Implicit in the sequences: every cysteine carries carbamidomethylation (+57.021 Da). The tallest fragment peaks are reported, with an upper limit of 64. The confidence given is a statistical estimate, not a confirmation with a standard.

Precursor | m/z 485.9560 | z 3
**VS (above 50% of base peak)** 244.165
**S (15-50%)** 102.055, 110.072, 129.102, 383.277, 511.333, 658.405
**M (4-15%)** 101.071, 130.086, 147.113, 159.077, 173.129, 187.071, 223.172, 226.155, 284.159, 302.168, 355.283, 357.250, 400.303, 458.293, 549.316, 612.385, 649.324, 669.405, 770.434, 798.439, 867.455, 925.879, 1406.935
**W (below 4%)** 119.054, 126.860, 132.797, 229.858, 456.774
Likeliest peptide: RLLQTGESITIPK
Conf.: 99%
Mods: none
Chemical formula: C64H114N18O20
Explained intensity: 76%
Bond coverage: 9 of 12
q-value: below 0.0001
Protein: Mannose-6-phosphate isomerase (NVIE_021670, A0A060HTL2)
Location: 62-74
Organism: Nitrososphaera viennensis
Measured neutral mass: 1454.846 Da
Fragment assignments:
244.165: y2
383.277: b3
511.333: b4
658.405: y6
129.102: y1-18
102.055: E immonium
284.159: int SIT-18
669.405: b6
101.071: Q immonium
612.385: b5
770.434: y7-17
147.113: y1
458.293: y4
130.086: y1-17
226.155: y2-18
187.071: int GE
798.439: b7
302.168: int SIT
867.455: b8-18
357.250: y3
159.077: int TG
355.283: a3

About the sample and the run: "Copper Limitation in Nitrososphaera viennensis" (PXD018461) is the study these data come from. Species of origin: Nitrososphaera viennensis EN76. Recorded for this sample: strain: EN76; material: cells; treatment: copper limitation (TETA chelator); time: 13 days; extract: TRIzol protein extract. The protease here was trypsin. MS/MS acquired on Q Exactive Plus. The software merged each recognised isotope cluster into one peak at charge 1.